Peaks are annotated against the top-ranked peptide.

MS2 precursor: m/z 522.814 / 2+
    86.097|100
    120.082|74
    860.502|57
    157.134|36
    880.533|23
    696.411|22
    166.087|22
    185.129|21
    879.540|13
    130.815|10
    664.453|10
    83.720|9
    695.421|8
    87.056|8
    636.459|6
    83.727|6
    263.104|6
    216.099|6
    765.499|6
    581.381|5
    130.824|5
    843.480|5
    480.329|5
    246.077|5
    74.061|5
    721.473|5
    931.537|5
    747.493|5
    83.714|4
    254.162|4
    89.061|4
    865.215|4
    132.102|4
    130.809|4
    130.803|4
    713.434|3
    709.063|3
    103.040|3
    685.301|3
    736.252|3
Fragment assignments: [(166.087, "y1"), (860.502, "y7"), (931.537, "y8"), (185.129, "b2"), (664.453, "b6"), (765.499, "b7"), (879.540, "b8"), (263.104, "y2-NH3"), (843.480, "y7-NH3"), (747.493, "b7-H2O"), (157.134, "a2"), (636.459, "a6"), (216.099, "internal TN"), (254.162, "internal PR"), (480.329, "internal PRIL"), (581.381, "internal PRILT"), (695.421, "internal PRILTN"), (74.061, "imm(T)"), (86.097, "imm(L/I)"), (87.056, "imm(N)"), (120.082, "imm(F)")]
Interpretation: IAPRILTNF
Match probability: 99%
Also possible: none close
Modified residues: none; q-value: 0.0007; Protein match: CCR4-NOT transcription complex subunit 1 (CNOT1, A5YKK6); Taxon: Homo sapiens; Observed mass: 1043.613 Da; Stretches of unproven order: P3-L6

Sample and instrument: Sample species: Homo sapiens. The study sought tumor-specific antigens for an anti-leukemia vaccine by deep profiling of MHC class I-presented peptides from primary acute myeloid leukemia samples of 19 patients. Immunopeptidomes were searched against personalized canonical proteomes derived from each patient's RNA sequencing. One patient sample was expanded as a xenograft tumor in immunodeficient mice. The sample: material: leukemic blasts; clinical group: acute myeloid leukemia; extract: MHC class I peptides. Digestion protocol: none (no protease). The instrument used was Q Exactive HF.